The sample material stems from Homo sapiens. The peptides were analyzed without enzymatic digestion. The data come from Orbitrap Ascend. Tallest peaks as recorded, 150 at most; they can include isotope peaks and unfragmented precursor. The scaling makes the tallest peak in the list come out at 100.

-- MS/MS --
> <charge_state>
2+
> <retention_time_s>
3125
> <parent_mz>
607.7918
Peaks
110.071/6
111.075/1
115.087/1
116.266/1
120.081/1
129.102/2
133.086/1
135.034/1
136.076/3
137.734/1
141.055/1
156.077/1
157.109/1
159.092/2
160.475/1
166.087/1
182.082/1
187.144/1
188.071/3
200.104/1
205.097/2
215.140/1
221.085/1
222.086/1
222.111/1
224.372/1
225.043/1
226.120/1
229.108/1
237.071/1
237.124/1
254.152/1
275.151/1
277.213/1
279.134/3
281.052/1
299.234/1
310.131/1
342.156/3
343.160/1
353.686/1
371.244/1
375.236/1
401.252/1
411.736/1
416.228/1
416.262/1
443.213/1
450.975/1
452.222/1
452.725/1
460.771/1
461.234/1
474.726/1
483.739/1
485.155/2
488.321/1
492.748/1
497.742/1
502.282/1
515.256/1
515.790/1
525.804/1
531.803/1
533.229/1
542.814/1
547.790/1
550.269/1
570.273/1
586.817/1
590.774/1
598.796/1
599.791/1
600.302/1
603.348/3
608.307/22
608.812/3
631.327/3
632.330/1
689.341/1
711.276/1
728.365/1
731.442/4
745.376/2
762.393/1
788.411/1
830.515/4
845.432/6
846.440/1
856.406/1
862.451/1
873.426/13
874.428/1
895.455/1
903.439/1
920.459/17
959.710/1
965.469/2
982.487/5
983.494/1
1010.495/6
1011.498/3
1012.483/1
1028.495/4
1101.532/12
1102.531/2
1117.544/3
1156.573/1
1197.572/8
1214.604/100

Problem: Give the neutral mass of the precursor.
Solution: 1213.569 Da, from (m/z − 1.00728) × 2.

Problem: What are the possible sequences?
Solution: RTLMENQHW (prob. 99%)

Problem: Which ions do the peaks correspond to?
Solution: 205.097: y1; 342.156: y2; 371.244: b3; 502.282: b4; 631.327: b5; 745.376: b6; 873.426: b7; 1010.495: b8; 856.406: b7-17; 845.432: a7; 982.487: a8; 598.796: precursor-18^2; 110.071: imm. H; 159.092: imm. W; 111.075: imm. H M+1; 343.160: y2 M+1; 632.330: b5 M+1; 846.440: a7 M+1; 874.428: b7 M+1; 983.494: a8 M+1; 1011.498: b8 M+1

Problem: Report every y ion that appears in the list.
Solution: y1 and y2.

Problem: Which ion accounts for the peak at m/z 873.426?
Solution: Peak m/z 873.426 -> b7: the first 7 residues (RTLMENQ), charge 1+.